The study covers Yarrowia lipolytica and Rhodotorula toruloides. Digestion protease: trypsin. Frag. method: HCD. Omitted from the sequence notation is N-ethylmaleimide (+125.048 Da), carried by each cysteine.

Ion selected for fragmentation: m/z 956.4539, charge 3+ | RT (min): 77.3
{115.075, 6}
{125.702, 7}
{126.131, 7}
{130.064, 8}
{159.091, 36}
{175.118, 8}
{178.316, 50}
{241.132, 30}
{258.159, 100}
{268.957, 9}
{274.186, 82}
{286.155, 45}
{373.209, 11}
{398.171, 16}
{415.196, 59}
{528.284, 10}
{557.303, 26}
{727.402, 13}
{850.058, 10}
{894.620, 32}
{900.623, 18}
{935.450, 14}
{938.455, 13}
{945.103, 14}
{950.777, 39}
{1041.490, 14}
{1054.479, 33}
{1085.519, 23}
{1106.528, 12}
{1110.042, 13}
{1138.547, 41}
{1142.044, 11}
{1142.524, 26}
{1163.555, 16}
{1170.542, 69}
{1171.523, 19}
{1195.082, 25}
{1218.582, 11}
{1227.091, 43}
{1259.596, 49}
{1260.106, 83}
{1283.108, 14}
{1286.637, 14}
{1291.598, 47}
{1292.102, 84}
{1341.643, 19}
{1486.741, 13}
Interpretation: WVEIGNSGMFRPEM(ox)LETM(ox)GLPADVR
Assignment confidence: 55%
Other contenders: WVEIGNSGM(ox)FRPEMLETM(ox)GLPADVR [20%]; WVEIGNSGM(ox)FRPEM(ox)LETMGLPADVR [15%]
Neutral mass: 2866.340 Da
Matched peaks (top candidate): Imm-W 159.09, y1 175.12, a2 258.16, y2 274.19, b2 286.16, b3 415.20, b4 528.28, y5 557.30, y7 727.40, y16-H2O++ 938.46, p-NH3+++ 950.78, y18++ 1041.49, y21-CH4SO++ 1138.55, y20++ 1142.04, y21++ 1170.54, y22-CH4SO++ 1195.08, y22-NH3++ 1218.58, y22++ 1227.09, b11-H2O 1259.60, y23-NH3++ 1283.11, y23++ 1291.60, y23++ isotope 1292.10